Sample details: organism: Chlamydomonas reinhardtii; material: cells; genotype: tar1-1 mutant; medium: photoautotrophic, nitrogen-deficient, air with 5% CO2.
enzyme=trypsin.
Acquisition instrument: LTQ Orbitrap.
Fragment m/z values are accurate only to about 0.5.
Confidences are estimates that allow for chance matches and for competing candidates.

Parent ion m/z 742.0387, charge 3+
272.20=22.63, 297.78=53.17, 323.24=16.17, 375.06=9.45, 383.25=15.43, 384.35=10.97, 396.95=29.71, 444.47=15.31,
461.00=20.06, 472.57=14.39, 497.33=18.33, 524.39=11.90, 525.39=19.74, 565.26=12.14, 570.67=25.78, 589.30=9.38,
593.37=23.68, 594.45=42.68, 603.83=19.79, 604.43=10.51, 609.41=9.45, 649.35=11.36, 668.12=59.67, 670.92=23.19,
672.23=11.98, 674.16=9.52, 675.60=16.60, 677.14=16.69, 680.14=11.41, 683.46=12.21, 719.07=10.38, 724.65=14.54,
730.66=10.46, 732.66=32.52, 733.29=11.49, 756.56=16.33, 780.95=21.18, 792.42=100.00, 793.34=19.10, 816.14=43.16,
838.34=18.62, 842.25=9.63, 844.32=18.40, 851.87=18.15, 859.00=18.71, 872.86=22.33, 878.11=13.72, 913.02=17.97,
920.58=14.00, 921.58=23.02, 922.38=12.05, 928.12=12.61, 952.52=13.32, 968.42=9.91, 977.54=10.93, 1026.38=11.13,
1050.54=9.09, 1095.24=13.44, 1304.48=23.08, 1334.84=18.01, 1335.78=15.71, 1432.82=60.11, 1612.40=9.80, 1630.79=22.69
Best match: TPALPLSTAGS(+79.97)VEQPTPPQPR
Estimated probability: 50%
Lower-ranked matches: TPALPLST(+79.97)AGSVEQPTPPQPR [30%]; TPALPLS(+79.97)TAGSVEQPTPPQPR [15%]
Too few site-determining ions to place the modification firmly.
Fragment assignments, assuming the first: 272.20 y2, 297.78 y5 2+, 383.25 b4, 396.95 y7 2+, 461.00 y8 2+, 497.33 y4, 525.39 y9 2+, 593.37 b6, 594.45 y5, 603.83 b13-H3PO4 2+, 609.41 y11-H3PO4 2+, 649.35 y11-H2O 2+, 668.12 b14-H3PO4 2+, 756.56 b15-H2O 2+, 792.42 y7, 793.34 y7 13C, 816.14 b16 2+, 920.58 y8, 921.58 y17 2+, 928.12 b19-H3PO4 2+, 1432.82 b14, 1630.79 b16